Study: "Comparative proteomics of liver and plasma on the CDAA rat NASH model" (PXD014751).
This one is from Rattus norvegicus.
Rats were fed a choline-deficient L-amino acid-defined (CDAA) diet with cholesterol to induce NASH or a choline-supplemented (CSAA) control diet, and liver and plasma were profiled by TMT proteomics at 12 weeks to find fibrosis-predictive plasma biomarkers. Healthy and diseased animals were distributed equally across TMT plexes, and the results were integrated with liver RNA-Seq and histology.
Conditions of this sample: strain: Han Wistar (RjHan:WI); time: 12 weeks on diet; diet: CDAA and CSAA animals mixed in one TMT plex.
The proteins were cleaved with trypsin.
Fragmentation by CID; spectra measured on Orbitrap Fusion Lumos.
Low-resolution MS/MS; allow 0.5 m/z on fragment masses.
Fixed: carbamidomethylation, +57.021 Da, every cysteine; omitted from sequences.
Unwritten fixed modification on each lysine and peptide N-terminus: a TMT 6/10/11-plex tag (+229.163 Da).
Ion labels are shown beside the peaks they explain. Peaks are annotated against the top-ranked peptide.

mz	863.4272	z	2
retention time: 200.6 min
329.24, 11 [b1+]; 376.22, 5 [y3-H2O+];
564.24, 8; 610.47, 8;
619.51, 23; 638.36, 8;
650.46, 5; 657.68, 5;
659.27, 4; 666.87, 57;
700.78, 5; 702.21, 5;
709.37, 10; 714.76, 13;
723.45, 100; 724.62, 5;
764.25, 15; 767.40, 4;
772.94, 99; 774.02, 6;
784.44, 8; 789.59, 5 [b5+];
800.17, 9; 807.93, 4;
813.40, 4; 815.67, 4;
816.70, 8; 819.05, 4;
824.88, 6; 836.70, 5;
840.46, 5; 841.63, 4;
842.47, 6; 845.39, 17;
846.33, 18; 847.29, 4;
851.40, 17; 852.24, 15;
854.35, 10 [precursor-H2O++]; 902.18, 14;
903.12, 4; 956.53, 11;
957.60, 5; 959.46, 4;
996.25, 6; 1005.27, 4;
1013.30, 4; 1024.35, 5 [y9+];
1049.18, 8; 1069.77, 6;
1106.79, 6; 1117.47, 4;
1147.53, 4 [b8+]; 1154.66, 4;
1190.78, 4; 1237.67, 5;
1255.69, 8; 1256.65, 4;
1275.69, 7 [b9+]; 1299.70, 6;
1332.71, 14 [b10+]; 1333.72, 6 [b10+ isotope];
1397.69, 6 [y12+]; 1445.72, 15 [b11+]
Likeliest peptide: VPFESEDNQGIVY (highly likely)
Mods: only the fixed ones; Elemental formula: C75[13C]4H117N16[15N]O26; Explained intensity: 12%; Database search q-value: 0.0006; Protein: Protein flightless-1 homolog (Flii, Q5RKI5); Location: 1091-1103; Precursor neutral mass: 1724.840 Da; Cleavage: one end was not made by the enzyme